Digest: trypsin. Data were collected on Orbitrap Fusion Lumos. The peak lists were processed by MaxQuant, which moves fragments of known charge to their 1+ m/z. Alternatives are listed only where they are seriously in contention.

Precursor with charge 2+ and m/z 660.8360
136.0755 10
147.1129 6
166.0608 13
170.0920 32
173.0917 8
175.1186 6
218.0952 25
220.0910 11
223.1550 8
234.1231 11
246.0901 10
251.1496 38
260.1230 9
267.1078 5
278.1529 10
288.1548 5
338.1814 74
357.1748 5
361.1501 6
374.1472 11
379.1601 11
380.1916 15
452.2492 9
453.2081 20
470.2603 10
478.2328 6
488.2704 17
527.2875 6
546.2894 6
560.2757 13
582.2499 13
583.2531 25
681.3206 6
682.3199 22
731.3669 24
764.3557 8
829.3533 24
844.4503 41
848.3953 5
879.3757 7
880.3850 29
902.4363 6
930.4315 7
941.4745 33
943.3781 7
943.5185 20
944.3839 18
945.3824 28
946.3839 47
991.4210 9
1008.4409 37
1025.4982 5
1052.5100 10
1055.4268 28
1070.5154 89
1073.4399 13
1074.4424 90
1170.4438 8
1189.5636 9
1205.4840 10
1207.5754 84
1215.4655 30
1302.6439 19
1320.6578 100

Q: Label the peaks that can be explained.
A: 147.1129 -> y1 +K; 278.1529 -> y2 +M; 941.4745 -> y8; 1070.5154 -> y9 +E; 1207.5754 -> y10 +H; 251.1496 -> b2 +IH; 380.1916 -> b3 +E; 930.4315 -> b8; 1052.5100 -> y9-H2O; 1189.5636 -> y10-H2O; 1025.4982 -> b9-H2O; 223.1550 -> a2; 902.4363 -> a8; 1320.6578 -> prec

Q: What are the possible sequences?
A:
- IHETTFNSIMK, confident

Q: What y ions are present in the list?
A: y1, y2, y8, y9 and y10.

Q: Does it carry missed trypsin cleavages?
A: No missed cleavages.

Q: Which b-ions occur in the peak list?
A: b2, b3 and b8.

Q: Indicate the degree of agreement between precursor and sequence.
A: The expected m/z is 660.8345, making the error +2.3 ppm.